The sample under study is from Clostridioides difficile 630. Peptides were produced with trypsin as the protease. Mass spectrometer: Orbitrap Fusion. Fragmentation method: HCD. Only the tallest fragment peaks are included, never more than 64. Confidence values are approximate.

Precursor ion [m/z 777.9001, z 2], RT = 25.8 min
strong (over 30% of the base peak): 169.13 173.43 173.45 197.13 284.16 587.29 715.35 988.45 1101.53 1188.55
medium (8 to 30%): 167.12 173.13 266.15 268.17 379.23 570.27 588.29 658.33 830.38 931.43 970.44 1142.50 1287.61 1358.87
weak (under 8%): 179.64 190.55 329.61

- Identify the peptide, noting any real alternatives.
    GIPVSIGTDGAPSNNR | 99%

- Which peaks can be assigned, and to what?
  internal PV-28 (169.13), internal PV (197.13), internal PVS-18 (266.15), b3 (268.17), internal PVS (284.16), y5-17 (570.27), y5 (587.29), y6 (658.33), y7 (715.35), y8 (830.38), y9 (931.43), y10-18 (970.44), y10 (988.45), y11 (1101.53), y12 (1188.55)

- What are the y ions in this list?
  y5, y6, y7, y8, y9, y10, y11 and y12.

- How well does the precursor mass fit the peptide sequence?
  The calculated m/z comes out at 777.8972, for an error of +3.8 ppm.

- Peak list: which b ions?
  b3.

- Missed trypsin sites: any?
  Count: 0.